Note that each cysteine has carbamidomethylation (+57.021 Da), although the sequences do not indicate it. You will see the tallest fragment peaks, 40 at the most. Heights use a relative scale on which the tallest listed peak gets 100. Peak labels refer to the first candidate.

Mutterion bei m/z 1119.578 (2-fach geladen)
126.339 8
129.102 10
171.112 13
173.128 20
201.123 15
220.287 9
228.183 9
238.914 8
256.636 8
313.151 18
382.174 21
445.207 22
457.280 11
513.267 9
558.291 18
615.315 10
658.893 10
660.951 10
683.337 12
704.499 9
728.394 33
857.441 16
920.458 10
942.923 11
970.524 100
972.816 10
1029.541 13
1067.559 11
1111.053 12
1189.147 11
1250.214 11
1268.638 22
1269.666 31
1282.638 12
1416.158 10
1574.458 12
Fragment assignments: internal LG 171.112, internal SI-CO 173.128, internal SI 201.123, b3-NH3 313.151, b4 445.207, internal PTNSI 513.267, b5 558.291, b6 615.315, b7 728.394, b8 857.441, b9 970.524, parent-NH3²⁺ 1111.053, y12 1268.638
What it could be: {"SNKDLGLEIPTNSITSSVSLY": "probable, 90%"}
Mods: none | Calculated monoisotopic mass: 2237.1427 Da | Cleavages seen: 6 of 20 | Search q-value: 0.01

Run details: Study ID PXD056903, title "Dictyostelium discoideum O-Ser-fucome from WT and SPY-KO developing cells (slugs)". The sample derives from Dictyostelium discoideum. Experimental condition: strain: AX3; genotype: wild type; treatment: immunoprecipitation with anti-O-Ser-fucose antibody; extract: anti-FOS immunoprecipitate. The proteins underwent trypsin digestion. The instrument in this experiment was Q Exactive Plus; ions were fragmented by HCD.